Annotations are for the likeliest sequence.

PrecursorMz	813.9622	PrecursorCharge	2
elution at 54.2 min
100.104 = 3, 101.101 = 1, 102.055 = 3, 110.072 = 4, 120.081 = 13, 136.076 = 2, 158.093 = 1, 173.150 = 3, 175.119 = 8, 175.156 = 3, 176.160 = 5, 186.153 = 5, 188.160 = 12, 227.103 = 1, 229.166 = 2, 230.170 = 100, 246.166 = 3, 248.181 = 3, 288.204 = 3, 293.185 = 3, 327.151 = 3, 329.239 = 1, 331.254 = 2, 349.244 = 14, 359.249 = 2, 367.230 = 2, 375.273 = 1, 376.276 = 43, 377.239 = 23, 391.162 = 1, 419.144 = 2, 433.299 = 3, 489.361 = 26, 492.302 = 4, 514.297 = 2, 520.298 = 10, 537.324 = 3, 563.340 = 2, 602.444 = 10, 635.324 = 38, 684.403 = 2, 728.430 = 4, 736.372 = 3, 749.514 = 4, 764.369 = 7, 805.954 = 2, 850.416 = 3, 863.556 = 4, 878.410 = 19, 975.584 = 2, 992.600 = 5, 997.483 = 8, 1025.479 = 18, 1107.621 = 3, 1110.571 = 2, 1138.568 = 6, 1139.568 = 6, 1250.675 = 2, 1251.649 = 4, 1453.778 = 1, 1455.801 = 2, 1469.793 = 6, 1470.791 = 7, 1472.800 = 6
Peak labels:
102.055 Imm-E
120.081 Imm-F
230.170 intact tag
349.244 a1
359.249 y1-NH3
376.276 y1
377.239 b1
391.162 int. ENF
489.361 y2
492.302 a2
520.298 b2
602.444 y3
635.324 b3
736.372 a4
749.514 y4
764.369 b4
850.416 a5
863.556 y5
878.410 b5
992.600 y6
997.483 a6
1025.479 b6
1107.621 y7
1110.571 a7
1138.568 b7
1139.568 b7 isotope
1250.675 y8
1251.649 b8
Likeliest peptide: [TMT6plex]-FE[Methyl]DENFILK[TMT6plex]
P(correct): 0.90
Formula: C71[13C]8H121N13[15N]2O21; Calculated mass: 1625.9071 Da; Error: +1.7 ppm; Protein's organism: Mus musculus; Precursor neutral mass: 1625.910 Da

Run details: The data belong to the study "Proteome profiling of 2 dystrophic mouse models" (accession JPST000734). Species of origin: Mus musculus. Experimental condition: strain: C57BL/6 background; material: tibialis anterior muscle; health: mixed: healthy and Duchenne muscular dystrophy models; time: 80 weeks of age; multiplexed genotypes: wild type, mdx, mdx52 (3 mice each); fraction: IEF fraction 39. Proteins were digested with trypsin. Recorded with HCD fragmentation (instrument: Q Exactive).